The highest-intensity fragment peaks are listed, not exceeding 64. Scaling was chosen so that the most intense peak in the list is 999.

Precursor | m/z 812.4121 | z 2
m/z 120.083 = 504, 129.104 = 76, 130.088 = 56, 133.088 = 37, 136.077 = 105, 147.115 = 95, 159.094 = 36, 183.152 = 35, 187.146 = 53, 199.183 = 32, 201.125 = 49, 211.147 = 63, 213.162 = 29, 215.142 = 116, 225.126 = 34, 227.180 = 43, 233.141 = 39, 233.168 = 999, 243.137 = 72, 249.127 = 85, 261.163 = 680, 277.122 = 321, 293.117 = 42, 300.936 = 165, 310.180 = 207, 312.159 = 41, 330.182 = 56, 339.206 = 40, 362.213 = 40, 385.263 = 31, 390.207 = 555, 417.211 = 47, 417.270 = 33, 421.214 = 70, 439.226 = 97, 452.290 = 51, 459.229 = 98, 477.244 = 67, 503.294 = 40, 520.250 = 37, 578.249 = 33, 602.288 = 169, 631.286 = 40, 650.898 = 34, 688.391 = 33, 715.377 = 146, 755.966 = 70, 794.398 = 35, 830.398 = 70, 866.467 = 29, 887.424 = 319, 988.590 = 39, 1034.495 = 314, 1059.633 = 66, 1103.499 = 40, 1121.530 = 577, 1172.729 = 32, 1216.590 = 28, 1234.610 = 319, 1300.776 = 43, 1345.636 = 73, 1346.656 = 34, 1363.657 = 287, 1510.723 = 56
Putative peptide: IFELSFGDLYEYK
Estimated probability: 0.99
PTMs: none
Calculated mass: 1622.7868 Da
Error: +14.0 ppm
Matched intensity: 81%
Measured neutral mass: 1622.810 Da
Peaks accounted for: 233.168 is a2+, 261.163 is b2+, 1121.530 is y9+, 390.207 is b3+, 120.083 is imm F, 277.122 is FE internal, 1234.610 is y10+, 887.424 is y7+, 1034.495 is y8+, 1363.657 is y11+, 310.180 is y2+, 602.288 is y4+, 715.377 is y5+, 215.142 is EL-CO internal, 136.077 is imm Y, 439.226 is y3+, 147.115 is y1+, 249.127 is FE-CO internal, 129.104 is y1-H2O+, 1345.636 is y11-H2O+, 243.137 is EL internal, 421.214 is y3-H2O+, 830.398 is y6+, 477.244 is FELS internal, 1510.723 is y12+, 130.088 is y1-NH3+, 201.125 is LS internal, 293.117 is YE internal, 362.213 is a3+, 503.294 is b4+, 225.126 is EL-H2O internal

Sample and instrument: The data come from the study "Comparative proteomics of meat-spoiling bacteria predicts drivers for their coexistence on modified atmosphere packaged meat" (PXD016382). Sample conditions: material: bacterial cells; medium: meat simulation medium; time: exponential growth phase. enzyme=trypsin. Instrument: Q Exactive HF-X, HCD.